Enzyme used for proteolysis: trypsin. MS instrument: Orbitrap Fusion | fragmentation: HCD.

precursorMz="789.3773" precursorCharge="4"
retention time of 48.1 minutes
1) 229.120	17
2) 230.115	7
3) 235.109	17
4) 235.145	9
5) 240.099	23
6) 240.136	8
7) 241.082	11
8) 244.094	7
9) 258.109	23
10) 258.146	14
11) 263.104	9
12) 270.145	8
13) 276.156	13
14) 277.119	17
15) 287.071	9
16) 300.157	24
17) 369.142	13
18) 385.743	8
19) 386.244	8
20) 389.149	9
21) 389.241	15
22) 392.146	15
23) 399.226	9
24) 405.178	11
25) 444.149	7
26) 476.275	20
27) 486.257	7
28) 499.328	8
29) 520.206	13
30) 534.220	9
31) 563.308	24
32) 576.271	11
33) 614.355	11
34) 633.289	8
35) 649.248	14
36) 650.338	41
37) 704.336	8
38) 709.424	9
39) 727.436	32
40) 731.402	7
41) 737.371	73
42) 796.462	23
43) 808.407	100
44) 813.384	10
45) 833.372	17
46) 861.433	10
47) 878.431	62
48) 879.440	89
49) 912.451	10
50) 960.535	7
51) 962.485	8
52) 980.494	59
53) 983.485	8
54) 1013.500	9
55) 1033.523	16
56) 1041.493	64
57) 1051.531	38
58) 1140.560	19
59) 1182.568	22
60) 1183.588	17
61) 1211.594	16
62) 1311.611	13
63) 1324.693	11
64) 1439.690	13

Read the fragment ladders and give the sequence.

In neutral form, the 4+ precursor at m/z 789.3773 has a mass of 3153.480 Da.

y series, read from the C-terminus, starting from water plus a proton (19.018):
y2 276.156: +257.138 = a mass that would fit E + K, or R + T
y3 389.241: +113.085 = L/I
y4 476.275: +87.034 = S
y5 563.308: +87.033 = S
y6 650.338: +87.030 = S
y7 737.371: +87.033 = S
y8 808.407: +71.036 = A
y9 879.440: +71.033 = A
y10 980.494: +101.054 = T
y11 1051.531: +71.037 = A
y12 1182.568: +131.037 = M
y13 1311.611: +129.043 = E
Delta mass, final y ion to intact peptide (MH+): 1842.88 = a gap that this step does not resolve

b-ion series, N-terminus onward, starting at 1.007 (a proton):
b2 229.120: +228.113 = a mass that would fit D + L/I, or E + V, or M + P
b4 486.257: +257.137 = a mass that would fit E + K, or R + T
b5 614.355: +128.098 = K
b6 727.436: +113.081 = L/I
b7 878.431: +150.995 = C(+47.98)
b8 1041.493: +163.062 = Y
b9 1140.560: +99.067 = V
b10 1211.594: +71.034 = A
b11 1324.693: +113.099 = L/I

b 1324.693 plus y 1311.611 differs from the neutral mass plus two protons by 519.19 = a gap that this step does not resolve

These singly charged ions give only part of the sequence: <gap 228.113><gap 257.137>KLC(+47.98)YVAL<gap 519.19>EMATAASSSSL<gap 257.138>. L = Leu or Ile.

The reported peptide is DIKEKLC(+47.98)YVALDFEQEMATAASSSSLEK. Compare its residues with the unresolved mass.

228.113: DI, 228.111 by calculation
257.137: KE, 257.138 by calculation
519.19: DFEQ, 519.197 by calculation
257.138: EK, 257.138 by calculation
Peptide mass: 3153.473 Da (calculated).

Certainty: strong
Peak labels: b2 229.120, internal AAS 230.115, internal DF-CO 235.109, internal EQ-H2O 240.099, internal EQ 258.109, y2-H2O 258.146, internal DF 263.104, y2 276.156, internal FE 277.119, internal ALD 300.157, internal QEM 389.149, y3 389.241, internal DFE 392.146, internal VALD 399.226, internal FEQ 405.178, y4 476.275, b4 486.257, internal IKEK 499.328, internal DFEQ 520.206, internal FEQE 534.220, y5 563.308, b5 614.355, y6 650.338, b6-H2O 709.424, b6 727.436, y7 737.371, y8 808.407, y9-H2O 861.433, b7 878.431, y9 879.440, y10-H2O 962.485, y10 980.494, a8 1013.500, y11-H2O 1033.523, b8 1041.493, y11 1051.531, b9 1140.560, y12 1182.568, b10 1211.594, y13 1311.611, b11 1324.693